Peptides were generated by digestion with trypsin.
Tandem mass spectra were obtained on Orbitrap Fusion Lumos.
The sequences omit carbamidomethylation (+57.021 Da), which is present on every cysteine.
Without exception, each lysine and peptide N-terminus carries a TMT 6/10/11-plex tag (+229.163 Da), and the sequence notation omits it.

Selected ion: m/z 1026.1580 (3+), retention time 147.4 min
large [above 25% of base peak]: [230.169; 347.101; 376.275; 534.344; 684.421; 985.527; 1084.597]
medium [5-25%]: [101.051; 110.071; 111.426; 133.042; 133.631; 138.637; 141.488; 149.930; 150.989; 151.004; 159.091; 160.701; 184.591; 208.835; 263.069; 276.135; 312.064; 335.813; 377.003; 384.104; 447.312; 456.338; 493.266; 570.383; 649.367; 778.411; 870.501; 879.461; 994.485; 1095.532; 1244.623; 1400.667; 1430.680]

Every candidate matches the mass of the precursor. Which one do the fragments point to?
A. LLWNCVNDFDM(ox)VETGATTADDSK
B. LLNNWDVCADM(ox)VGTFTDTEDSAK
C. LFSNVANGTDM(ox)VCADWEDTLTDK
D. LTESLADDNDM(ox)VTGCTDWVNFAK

B. Matching the b and y ions to the spectrum gives 3 for A, 17 for B, 1 for C and 2 for D.

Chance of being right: 99%
Assignments:
* 133.042 = imm C(cam)
* 159.091 = imm W
* 230.169 = tag ion
* 263.069 = internal-DM(ox)
* 347.101 = internal-CAD
* 376.275 = y_1
* 447.312 = y_2
* 456.338 = b_2
* 534.344 = y_3
* 570.383 = b_3
* 649.367 = y_4
* 684.421 = b_4
* 778.411 = y_5
* 870.501 = b_5
* 879.461 = y_6
* 985.527 = b_6
* 994.485 = y_7
* 1084.597 = b_7
* 1095.532 = y_8
* 1244.623 = b_8
* 1400.667 = y_11
* 1430.680 = b_10